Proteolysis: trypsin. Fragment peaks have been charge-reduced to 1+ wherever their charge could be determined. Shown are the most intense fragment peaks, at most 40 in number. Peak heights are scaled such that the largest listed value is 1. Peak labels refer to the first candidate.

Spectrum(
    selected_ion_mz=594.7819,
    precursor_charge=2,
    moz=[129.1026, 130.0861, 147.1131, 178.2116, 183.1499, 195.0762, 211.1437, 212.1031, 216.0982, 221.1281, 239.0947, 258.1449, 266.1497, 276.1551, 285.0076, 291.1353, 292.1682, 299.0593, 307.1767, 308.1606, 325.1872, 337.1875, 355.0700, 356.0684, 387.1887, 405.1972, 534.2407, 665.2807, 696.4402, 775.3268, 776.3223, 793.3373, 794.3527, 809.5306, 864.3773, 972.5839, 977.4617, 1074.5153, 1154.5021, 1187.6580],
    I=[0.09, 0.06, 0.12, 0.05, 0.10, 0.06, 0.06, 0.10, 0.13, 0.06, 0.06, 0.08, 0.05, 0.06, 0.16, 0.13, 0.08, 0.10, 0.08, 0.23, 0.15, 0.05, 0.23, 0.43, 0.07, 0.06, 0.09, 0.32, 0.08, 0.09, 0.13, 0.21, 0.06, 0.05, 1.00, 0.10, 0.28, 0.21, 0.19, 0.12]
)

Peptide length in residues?
It has 10 residues.

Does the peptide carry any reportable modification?
No modifications to list.

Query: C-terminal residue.
Residue: lysine (K).

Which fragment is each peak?
147.1131: y1
276.1551: y2
405.1972: y3
534.2407: y4
665.2807: y5
793.3373: y6
864.3773: y7
977.4617: y8
1074.5153: y9
212.1031: b2
325.1872: b3
129.1026: y1-H2O
130.0861: y1-NH3
258.1449: y2-H2O
387.1887: y3-H2O
775.3268: y6-H2O
195.0762: b2-NH3
307.1767: b3-H2O
308.1606: b3-NH3
183.1499: internal PL-CO
211.1437: internal PL

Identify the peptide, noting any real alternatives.
NPLAQMEEEK - 0.99

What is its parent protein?
Septin-7 isoform X1 (LOC118274980, A0A9R0EYD4, Spodoptera frugiperda), residues 591 to 600 (not unique: other genes encoding it, 2).

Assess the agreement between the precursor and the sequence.
Computed m/z 594.7819, giving 0.0 ppm error.